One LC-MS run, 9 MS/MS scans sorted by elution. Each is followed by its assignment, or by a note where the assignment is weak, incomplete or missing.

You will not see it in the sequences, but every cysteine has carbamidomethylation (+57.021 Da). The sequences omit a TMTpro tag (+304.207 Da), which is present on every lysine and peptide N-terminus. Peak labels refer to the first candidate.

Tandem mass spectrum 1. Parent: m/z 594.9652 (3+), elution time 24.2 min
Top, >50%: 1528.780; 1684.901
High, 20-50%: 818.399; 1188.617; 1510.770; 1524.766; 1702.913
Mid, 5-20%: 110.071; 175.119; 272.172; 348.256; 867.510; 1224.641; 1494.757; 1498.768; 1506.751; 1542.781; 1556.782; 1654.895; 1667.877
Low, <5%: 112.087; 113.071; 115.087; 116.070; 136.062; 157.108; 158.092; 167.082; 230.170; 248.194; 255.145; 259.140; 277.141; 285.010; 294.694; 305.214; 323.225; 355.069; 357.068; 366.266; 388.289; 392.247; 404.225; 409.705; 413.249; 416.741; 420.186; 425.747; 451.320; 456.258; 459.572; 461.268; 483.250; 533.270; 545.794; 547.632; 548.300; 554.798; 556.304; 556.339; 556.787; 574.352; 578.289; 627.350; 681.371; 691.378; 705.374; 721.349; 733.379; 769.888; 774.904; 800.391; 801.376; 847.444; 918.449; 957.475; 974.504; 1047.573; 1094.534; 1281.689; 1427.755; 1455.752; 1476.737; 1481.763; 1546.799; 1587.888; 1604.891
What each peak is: imm. H = 110.071, imm. R-NH3 = 112.087, y1-H2O = 157.108, y1-NH3 = 158.092, y1 = 175.119, y2-NH3 = 259.140, whole tag = 305.214, b1 = 392.247, y3 = 404.225, y7^2 = 409.705, b2-H3PO4 = 461.268, b5^2 = 483.250, y4 = 533.270, b3-H3PO4 = 574.352, b10-H3PO4^2 = 705.374, y6 = 721.349, y7-H2O = 800.391, y7-NH3 = 801.376, y7 = 818.399, b5-H3PO4 = 867.510, y8-NH3 = 957.475, y8 = 974.504, y9-NH3 = 1094.534, y10 = 1224.641, b9-H3PO4 = 1281.689
Likeliest peptide: SS(ph)LHRPSTEQTR
Estimated confidence: 0.95
Close rivals: S(ph)SLHRPSTEQTR 0.05
Theoretical neutral mass: 1781.8746 Da
Precursor mass error: -0.5 ppm
Matched intensity: 20%
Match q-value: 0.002

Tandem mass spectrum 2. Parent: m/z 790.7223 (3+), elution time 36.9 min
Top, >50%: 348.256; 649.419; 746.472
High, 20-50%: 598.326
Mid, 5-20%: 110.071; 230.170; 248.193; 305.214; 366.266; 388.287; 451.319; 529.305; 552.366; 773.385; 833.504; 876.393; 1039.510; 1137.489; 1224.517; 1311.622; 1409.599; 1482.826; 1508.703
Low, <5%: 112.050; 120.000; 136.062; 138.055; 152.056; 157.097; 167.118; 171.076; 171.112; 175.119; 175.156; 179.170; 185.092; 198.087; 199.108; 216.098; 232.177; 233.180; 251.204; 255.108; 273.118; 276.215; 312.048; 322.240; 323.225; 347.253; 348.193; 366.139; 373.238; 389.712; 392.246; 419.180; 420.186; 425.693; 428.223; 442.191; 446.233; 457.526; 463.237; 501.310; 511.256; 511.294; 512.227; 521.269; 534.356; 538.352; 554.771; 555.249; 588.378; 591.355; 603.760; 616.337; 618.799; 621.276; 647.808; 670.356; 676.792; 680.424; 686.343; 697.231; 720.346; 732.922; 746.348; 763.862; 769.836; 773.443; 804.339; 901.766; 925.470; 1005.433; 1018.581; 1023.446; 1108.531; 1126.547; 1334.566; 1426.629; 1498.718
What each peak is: imm. H = 110.071, internal SP-CO = 157.097, internal PT-CO = 171.112, internal SP = 185.092, internal SQ-H2O = 198.087, internal PT = 199.108, internal SQ = 216.098, internal SQG-H2O = 255.108, internal SQG = 273.118, whole tag = 305.214, b4-H3PO4^2 = 348.193, b1 = 392.246, internal PTEN = 442.191, y1 = 451.319, b6-H3PO4^2 = 463.237, a2 = 501.310, b2-H2O = 511.294, b6^2 = 512.227, b2 = 529.305, y2-H2O = 534.356, y2 = 552.366, b3-H3PO4 = 598.326, b8-H2O^2 = 603.760, y3 = 649.419, b9^2 = 676.792, b11-H3PO4^2 = 720.346, y4 = 746.472, b12-H3PO4^2 = 763.862, b12-NH3^2 = 804.339, y5 = 833.504, b5-H2O = 876.393, b6-H3PO4 = 925.470, b6-H2O = 1005.433, y7 = 1018.581, b6 = 1023.446, b7-H3PO4 = 1039.510, b8-H3PO4 = 1126.547, b7 = 1137.489, b8 = 1224.517, b10-H3PO4 = 1311.622, b9-H2O = 1334.566, b10 = 1409.599
Likeliest peptide: SHS(ph)PTENSQGQSPPTK
Estimated confidence: 0.98
Theoretical neutral mass: 2369.1510 Da
Precursor mass error: -2.5 ppm
Matched intensity: 57%

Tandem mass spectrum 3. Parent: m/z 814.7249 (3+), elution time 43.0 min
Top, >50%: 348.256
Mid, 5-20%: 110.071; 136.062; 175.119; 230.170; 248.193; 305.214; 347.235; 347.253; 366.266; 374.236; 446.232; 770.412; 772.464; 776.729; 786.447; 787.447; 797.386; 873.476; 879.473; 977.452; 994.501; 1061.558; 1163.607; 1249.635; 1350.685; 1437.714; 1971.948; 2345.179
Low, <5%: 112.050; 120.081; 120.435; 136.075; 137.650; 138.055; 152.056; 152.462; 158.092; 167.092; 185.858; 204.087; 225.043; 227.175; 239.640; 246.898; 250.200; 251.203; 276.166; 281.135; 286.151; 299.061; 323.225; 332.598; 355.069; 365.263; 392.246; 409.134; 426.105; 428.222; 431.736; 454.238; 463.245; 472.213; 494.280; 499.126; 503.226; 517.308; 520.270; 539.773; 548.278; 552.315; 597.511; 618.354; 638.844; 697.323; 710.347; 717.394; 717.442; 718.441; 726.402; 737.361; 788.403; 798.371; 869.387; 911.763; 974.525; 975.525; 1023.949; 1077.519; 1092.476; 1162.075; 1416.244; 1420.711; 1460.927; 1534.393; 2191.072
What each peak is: imm. H = 110.071, y1-NH3 = 158.092, y1 = 175.119, y2-NH3 = 286.151, whole tag = 305.214, b8-H3PO4^2 = 454.238, b1 = 472.213, b8^2 = 503.226, y4 = 517.308, b10-H3PO4^2 = 548.278, y5 = 618.354, b4 = 697.323, b7-H3PO4 = 770.412, y7 = 786.447, y8 = 873.476, y9 = 974.525, b9-H3PO4 = 994.501, y10 = 1061.558, b9 = 1092.476, y12 = 1249.635, y13 = 1350.685, y14 = 1437.714
Likeliest peptide: S(ph)PGAGGGHSTSTSTSPATTLQR
Estimated confidence: 0.99
Theoretical neutral mass: 2441.1509 Da
Precursor mass error: +0.8 ppm
Matched intensity: 28%
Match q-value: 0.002

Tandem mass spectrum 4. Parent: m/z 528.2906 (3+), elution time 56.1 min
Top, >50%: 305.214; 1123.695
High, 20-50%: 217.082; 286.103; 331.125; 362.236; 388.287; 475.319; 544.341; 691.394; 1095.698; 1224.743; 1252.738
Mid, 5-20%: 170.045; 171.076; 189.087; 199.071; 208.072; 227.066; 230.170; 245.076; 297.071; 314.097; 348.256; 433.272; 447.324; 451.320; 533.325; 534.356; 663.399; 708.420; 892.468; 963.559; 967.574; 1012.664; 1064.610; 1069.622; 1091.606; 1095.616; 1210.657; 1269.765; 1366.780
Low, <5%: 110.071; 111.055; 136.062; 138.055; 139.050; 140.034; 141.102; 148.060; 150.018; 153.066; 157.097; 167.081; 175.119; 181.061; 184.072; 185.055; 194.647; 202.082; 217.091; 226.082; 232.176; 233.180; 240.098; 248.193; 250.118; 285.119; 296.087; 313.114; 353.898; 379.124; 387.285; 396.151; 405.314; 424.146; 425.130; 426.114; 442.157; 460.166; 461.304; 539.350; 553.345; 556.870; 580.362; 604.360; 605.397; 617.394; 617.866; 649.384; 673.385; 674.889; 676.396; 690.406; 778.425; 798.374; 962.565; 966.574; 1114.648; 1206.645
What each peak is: y1 = 148.060, internal NS(-h2o) = 184.072, y2-H2O = 199.071, y2 = 217.082, whole tag = 305.214, y3-H2O = 313.114, y3-NH3 = 314.097, y3 = 331.125, b1 = 362.236, y4-H2O = 442.157, a2 = 447.324, y4 = 460.166, b2 = 475.319, a3 = 534.356, b3-H2O = 544.341, b5-H2O^2 = 553.345, b6-H2O^2 = 617.866, internal SEK = 649.384, a4 = 663.399, b4-H2O = 673.385, b7-H2O^2 = 674.889, internal KEN = 676.396, b4 = 691.394, internal SEKE = 778.425, y5 = 892.468, a5 = 1095.698, b5 = 1123.695, a6 = 1224.743, b6 = 1252.738, b7 = 1366.780
Likeliest peptide: GLSEKENS(-h2o)E
Estimated confidence: 0.90
Theoretical neutral mass: 1581.8495 Da
Precursor mass error: +0.3 ppm
Matched intensity: 53%

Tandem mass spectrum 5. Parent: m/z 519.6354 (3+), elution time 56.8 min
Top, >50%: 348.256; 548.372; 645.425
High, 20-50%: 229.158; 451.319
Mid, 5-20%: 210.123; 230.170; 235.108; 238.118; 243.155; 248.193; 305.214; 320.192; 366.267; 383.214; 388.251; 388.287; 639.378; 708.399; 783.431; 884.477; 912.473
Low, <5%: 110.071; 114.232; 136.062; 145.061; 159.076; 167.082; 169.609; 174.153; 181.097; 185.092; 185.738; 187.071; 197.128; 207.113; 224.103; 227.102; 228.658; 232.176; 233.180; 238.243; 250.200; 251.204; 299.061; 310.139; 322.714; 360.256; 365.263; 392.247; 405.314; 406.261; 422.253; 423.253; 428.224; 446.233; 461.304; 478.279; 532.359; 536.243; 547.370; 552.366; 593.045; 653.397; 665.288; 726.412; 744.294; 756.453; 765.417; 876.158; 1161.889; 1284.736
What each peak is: internal GS = 145.061, internal GE-CO = 159.076, internal GE = 187.071, internal EP = 227.102, whole tag = 305.214, a1 = 360.256, b1 = 388.251, y1 = 451.319, y2 = 548.372, b4 = 639.378, y3 = 645.425, b5-H2O = 708.399, b5 = 726.412, y4-H2O = 756.453, b6-H2O = 765.417, b6 = 783.431, a7 = 884.477, b7 = 912.473
Likeliest peptide: T(-h2o)PPGSGEPPK
Estimated confidence: 0.70

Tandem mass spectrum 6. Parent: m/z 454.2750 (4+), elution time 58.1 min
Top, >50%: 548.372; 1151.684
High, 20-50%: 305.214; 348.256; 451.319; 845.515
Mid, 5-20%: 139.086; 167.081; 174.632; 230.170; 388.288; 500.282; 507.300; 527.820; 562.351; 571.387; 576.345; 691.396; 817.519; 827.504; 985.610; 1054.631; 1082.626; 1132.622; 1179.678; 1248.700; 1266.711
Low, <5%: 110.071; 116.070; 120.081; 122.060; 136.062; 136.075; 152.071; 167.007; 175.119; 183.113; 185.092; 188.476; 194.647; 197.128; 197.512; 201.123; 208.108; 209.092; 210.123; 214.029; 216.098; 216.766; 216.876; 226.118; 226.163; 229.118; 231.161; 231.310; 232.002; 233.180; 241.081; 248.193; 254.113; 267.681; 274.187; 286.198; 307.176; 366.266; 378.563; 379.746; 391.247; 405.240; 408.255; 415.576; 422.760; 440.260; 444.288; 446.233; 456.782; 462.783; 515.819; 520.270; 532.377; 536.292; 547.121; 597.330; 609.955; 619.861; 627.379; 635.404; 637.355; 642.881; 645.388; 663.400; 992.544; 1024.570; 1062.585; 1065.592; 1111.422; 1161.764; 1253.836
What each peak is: y1^2 = 226.163, b1^2 = 231.161, internal S(-h2o)PS = 254.113, whole tag = 305.214, b4^2 = 379.746, y1 = 451.319, b6-H2O^2 = 462.783, y2 = 548.372, y3 = 635.404, a5 = 817.519, b5-H2O = 827.504, b5 = 845.515, a8 = 1054.631, b8-NH3 = 1065.592, b8 = 1082.626, a9 = 1151.684, b9 = 1179.678, b10-H2O = 1248.700, b10 = 1266.711
Likeliest peptide: RLPSSPAS(-h2o)PSPK
Estimated confidence: 0.80

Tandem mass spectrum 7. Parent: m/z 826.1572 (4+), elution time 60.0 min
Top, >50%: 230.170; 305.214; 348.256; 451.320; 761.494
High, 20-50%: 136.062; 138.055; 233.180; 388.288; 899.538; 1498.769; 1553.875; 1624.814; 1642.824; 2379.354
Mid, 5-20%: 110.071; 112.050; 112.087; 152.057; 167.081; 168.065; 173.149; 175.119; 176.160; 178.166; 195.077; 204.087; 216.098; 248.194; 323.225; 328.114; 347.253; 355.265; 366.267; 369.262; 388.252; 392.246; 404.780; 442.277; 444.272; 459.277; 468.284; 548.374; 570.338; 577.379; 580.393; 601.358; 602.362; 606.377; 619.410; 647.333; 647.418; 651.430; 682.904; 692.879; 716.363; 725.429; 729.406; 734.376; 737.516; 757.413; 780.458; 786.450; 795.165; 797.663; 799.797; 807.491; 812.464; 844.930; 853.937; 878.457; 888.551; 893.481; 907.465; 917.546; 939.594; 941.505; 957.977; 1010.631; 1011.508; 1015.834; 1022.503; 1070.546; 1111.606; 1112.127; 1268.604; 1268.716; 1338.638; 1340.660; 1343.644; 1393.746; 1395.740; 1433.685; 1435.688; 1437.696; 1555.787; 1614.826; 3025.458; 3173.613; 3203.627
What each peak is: imm. R-NH3 = 112.087, whole tag = 305.214, b1^2 = 369.262, b2^2 = 404.780, y1 = 451.320, y6-H2O^2 = 459.277, y6^2 = 468.284, b5^2 = 570.338, y3-NH3 = 647.418, b1 = 737.516, y4 = 761.494, y6-H2O = 917.546, b3 = 939.594, b4 = 1010.631, b6 = 1268.716, b8 = 1498.769, b9 = 1555.787, b10-H3PO4 = 1624.814
Likeliest peptide: KAMAEEDN(deam)GS(ph)IGEETDSSPGRK
Estimated confidence: 0.90
Theoretical neutral mass: 3300.6003 Da
Precursor mass error: -0.2 ppm
Matched intensity: 28%

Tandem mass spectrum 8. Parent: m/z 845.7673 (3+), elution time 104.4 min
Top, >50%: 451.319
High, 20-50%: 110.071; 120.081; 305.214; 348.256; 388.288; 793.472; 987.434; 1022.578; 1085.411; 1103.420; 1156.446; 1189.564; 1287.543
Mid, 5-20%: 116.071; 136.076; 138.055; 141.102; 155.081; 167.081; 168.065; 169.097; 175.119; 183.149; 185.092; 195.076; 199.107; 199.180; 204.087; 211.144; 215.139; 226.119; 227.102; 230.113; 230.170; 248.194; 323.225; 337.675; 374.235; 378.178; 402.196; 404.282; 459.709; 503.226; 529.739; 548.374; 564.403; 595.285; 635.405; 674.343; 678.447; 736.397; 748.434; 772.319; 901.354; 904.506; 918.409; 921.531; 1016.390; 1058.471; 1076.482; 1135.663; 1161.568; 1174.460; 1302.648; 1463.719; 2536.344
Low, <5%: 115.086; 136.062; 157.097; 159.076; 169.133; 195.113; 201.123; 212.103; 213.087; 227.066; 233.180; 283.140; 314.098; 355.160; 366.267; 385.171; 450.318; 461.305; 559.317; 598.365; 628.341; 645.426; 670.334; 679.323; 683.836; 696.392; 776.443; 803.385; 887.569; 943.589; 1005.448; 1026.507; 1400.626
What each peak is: internal SA = 159.076, internal TQ-H2O = 212.103, internal LT = 215.139, internal TQ = 230.113, whole tag = 305.214, y1 = 451.319, b3-H3PO4 = 559.317, y2 = 564.403, b4-H3PO4 = 674.343, y3 = 678.447, b4 = 772.319, y4-NH3 = 776.443, y4 = 793.472, b5-H3PO4 = 803.385, b5 = 901.354, y5-NH3 = 904.506, b6-H3PO4 = 918.409, y5 = 921.531, b7-H3PO4 = 1005.448, b6 = 1016.390, y6 = 1022.578, b8-H3PO4 = 1076.482, b7-H2O = 1085.411, b7 = 1103.420, y7 = 1135.663, b8-H2O = 1156.446, b8 = 1174.460, b9-H3PO4 = 1189.564, b9 = 1287.543, b10-H3PO4 = 1302.648, b10 = 1400.626
Likeliest peptide: S(ph)QGDEDSALILTQDNLK
Estimated confidence: 0.99
Theoretical neutral mass: 2534.2762 Da
Precursor mass error: +1.5 ppm
Matched intensity: 46%
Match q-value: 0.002

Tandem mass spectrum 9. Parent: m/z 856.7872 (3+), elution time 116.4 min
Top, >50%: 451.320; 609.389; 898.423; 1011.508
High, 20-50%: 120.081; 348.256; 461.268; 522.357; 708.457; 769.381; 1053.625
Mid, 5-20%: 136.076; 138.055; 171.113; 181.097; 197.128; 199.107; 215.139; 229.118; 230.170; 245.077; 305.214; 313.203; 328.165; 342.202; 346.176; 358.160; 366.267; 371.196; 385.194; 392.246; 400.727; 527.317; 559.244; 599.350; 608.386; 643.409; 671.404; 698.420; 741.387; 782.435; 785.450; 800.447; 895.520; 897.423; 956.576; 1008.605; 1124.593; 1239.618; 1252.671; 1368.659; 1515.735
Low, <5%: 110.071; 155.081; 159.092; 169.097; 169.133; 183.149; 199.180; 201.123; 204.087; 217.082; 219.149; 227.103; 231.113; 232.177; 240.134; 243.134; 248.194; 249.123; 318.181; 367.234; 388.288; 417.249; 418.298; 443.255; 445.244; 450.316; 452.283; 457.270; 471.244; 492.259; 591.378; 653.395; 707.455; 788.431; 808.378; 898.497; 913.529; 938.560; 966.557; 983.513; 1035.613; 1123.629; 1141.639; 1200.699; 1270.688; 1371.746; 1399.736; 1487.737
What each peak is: imm. F = 120.081, internal PT-CO = 171.113, internal PT-H2O = 181.097, internal PT = 199.107, internal ID-CO = 201.123, internal IE-CO = 215.139, internal DE-CO = 217.082, internal ID = 229.118, internal TF-H2O = 231.113, internal IE = 243.134, internal DE = 245.077, internal TF = 249.123, whole tag = 305.214, internal FPT-H2O = 328.165, internal IID = 342.202, internal FPT = 346.176, internal IDE = 358.160, b1 = 392.246, internal PTFV = 445.244, y1 = 451.320, b2-H3PO4 = 461.268, internal EIID = 471.244, y2 = 522.357, y7^2 = 527.317, b2 = 559.244, y3-H2O = 591.378, y3 = 609.389, b4-H3PO4 = 671.404, y4 = 708.457, a4 = 741.387, b4 = 769.381, b5-H3PO4 = 800.447, b5 = 898.423, b6-H3PO4 = 913.529, y6-H2O = 938.560, y6 = 956.576, a6 = 983.513, b6 = 1011.508, y7-H2O = 1035.613, y7 = 1053.625, b7 = 1124.593, b8-H3PO4 = 1141.639, y8 = 1200.699, b8 = 1239.618, b9-H3PO4 = 1270.688, b9 = 1368.659, a10 = 1487.737, b10 = 1515.735
Likeliest peptide: SS(ph)PIEIIDEFPTFVSAK
Estimated confidence: 0.98
Theoretical neutral mass: 2567.3421 Da
Precursor mass error: -0.9 ppm
Matched intensity: 74%
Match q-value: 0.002

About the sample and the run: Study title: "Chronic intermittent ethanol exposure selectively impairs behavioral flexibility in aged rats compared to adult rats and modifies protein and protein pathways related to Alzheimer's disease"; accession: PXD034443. The sample comes from Rattus norvegicus. Conditions of this sample: material: hippocampus; time: aged (70 weeks old at start); extract: phosphopeptide enrichment; tmt mix: ethanol gavage and water gavage rats; fraction: 5. The digest was prepared with trypsin. Instrument used: Q Exactive HF.